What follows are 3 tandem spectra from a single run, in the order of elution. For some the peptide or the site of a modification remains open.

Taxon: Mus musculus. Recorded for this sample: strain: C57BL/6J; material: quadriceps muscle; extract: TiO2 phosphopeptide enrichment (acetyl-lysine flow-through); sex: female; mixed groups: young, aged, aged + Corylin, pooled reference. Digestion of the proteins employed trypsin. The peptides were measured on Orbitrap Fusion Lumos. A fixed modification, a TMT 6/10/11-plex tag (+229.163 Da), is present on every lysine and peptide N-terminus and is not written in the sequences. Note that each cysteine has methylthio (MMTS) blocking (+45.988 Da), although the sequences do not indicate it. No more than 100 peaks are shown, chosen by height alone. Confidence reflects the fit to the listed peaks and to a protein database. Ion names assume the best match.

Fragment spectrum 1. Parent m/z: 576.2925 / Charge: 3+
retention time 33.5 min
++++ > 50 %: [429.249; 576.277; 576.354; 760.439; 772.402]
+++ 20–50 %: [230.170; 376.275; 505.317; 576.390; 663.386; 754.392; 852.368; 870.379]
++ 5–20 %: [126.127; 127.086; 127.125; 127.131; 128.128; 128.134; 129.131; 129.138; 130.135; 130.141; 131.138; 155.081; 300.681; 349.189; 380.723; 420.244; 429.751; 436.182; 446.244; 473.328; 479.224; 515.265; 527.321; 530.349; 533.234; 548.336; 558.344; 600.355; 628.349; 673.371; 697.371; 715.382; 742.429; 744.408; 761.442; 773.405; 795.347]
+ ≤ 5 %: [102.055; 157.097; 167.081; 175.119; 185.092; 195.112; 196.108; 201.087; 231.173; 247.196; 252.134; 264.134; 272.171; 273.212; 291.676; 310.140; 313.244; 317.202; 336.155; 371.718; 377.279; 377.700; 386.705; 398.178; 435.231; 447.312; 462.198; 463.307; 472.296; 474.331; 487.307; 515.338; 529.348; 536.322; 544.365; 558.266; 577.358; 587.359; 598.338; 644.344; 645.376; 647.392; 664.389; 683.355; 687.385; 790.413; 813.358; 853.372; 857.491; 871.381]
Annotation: 376.28 y1; 505.32 y2; 663.39 y4; 760.44 y5; 380.72 y5++; 857.49 y6; 429.25 y6++; 317.20 b1; 446.24 b2; 813.36 b5; 870.38 b6; 487.31 y2-H2O; 558.34 y3-H2O; 645.38 y4-H2O; 742.43 y5-H2O; 371.72 y5-H2O++; 420.24 y6-H2O++; 515.27 b3-H3PO4; 628.35 b4-H3PO4; 715.38 b5-H3PO4; 795.35 b5-H2O; 772.40 b6-H3PO4; 852.37 b6-H2O; 127.09 int GP-CO; 155.08 int GP; 157.10 int PS-CO; 167.08 int PS-H2O; 185.09 int PS; 195.11 int PP; 201.09 int AE; 252.13 int GPP; 102.06 imm. E; 230.17 tag ion; 126.13 reporter ion; 127.13 reporter ion; 127.13 reporter ion; 128.13 reporter ion; 128.13 reporter ion; 129.13 reporter ion; 129.14 reporter ion; 130.14 reporter ion; 130.14 reporter ion; 131.14 reporter ion; 231.17 tag ion M+1; 377.28 y1 M+1; 429.75 y6++ M+1; 664.39 y4 M+1; 761.44 y5 M+1; 773.41 b6-H3PO4 M+1; 853.37 b6-H2O M+1; 871.38 b6 M+1
Matches:
1. SES(+79.97)LSGPPSAEK 99%
Modifications: phosphorylation on S3
Formula: C65[13C]8H122N15[15N]2O28P
Explained intensity: 59%
Bonds covered: 8 of 11
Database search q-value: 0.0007
Organism: Mus musculus
Precursor neutral mass: 1725.856 Da

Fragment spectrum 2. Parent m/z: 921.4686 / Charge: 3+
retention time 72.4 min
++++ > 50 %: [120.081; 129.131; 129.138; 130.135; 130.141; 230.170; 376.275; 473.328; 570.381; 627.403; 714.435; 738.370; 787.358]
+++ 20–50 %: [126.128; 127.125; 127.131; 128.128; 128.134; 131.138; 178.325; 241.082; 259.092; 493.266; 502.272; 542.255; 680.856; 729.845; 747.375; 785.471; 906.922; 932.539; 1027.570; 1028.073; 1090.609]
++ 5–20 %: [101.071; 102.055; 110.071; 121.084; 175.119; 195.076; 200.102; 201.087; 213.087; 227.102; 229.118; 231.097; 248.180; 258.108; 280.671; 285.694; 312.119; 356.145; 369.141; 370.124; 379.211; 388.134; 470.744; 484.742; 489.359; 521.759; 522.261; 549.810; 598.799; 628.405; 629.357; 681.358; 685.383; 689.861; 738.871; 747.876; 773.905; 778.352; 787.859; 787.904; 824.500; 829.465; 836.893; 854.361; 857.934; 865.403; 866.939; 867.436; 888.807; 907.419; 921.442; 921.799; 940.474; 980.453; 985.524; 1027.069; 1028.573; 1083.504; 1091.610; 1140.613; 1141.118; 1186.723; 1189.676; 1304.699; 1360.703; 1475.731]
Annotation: 376.28 y1; 473.33 y2; 570.38 y3; 285.69 y3++; 627.40 y4; 714.44 y5; 785.47 y6; 932.54 y7; 1090.61 y9; 1189.68 y10; 1304.70 y11; 280.67 b3++; 484.74 b6++; 1083.50 b7; 542.26 b7++; 598.80 b8++; 729.85 b10++; 787.36 b11++; 836.89 b12++; 865.40 b13++; 629.36 b4-H3PO4; 379.21 b5-H3PO4++; 985.52 b7-H3PO4; 493.27 b7-H3PO4++; 549.81 b8-H3PO4++; 1360.70 b10-H3PO4; 680.86 b10-H3PO4++; 1475.73 b11-H3PO4; 738.37 b11-H3PO4++; 778.35 b11-H2O++; 787.90 b12-H3PO4++; 866.94 b14-H3PO4++; 906.92 b14-H2O++; 940.47 b15-H3PO4++; 980.45 b15-H2O++; 888.81 prec-H3PO4+++; 229.12 int LD; 101.07 imm. Q; 120.08 imm. F; 230.17 tag ion; 126.13 reporter ion; 127.13 reporter ion; 127.13 reporter ion; 128.13 reporter ion; 128.13 reporter ion; 129.13 reporter ion; 129.14 reporter ion; 130.14 reporter ion; 130.14 reporter ion; 131.14 reporter ion; 121.08 imm. F M+1; 628.41 y4 M+1; 681.36 b10-H3PO4++ M+1; 738.87 b11-H3PO4++ M+1; 787.86 b11++ M+1; 867.44 b14-H3PO4++ M+1; 907.42 b14-H2O++ M+1; 1091.61 y9 M+1
Matches:
1. SSRS(+79.97)QLDLFDDVGTFASGPPK 75%
2. SS(+79.97)RSQLDLFDDVGTFASGPPK 20%
Too few site-determining ions to place the modification firmly.
Organism: Mus musculus
Precursor neutral mass: 2761.384 Da

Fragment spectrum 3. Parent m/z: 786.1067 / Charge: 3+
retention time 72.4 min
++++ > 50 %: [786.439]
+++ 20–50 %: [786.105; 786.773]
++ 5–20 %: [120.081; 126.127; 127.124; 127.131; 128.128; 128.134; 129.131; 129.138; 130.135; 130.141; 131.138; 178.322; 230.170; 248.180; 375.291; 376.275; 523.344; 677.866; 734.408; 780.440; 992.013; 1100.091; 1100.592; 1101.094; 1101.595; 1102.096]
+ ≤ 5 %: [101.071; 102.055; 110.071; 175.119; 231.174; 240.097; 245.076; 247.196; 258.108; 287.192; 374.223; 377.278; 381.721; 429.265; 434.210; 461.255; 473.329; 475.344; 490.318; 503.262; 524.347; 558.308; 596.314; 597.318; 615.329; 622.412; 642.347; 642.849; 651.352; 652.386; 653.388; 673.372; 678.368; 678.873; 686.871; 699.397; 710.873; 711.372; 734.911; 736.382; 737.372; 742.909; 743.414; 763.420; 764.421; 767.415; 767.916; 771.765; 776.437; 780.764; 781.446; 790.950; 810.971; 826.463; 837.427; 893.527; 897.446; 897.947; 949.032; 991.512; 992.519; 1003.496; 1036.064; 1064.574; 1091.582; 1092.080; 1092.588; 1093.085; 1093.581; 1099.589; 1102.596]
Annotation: 376.28 y1; 490.32 y2; 810.97 y12++; 287.19 b1; 374.22 b2; 461.26 b3; 736.38 b5; 837.43 b6; 786.11 prec+++; 101.07 imm. Q; 102.06 imm. E; 120.08 imm. F; 230.17 tag ion; 126.13 reporter ion; 127.12 reporter ion; 127.13 reporter ion; 128.13 reporter ion; 128.13 reporter ion; 129.13 reporter ion; 129.14 reporter ion; 130.14 reporter ion; 130.14 reporter ion; 131.14 reporter ion; 231.17 tag ion M+1; 377.28 y1 M+1
Matches:
1. GSSFQTVSALFRENLNK 99%
Modifications: only the fixed ones
Formula: C99[13C]8H172N26[15N]2O31
Explained intensity: 33%
Bonds covered: 7 of 16
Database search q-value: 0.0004
Precursor neutral mass: 2355.298 Da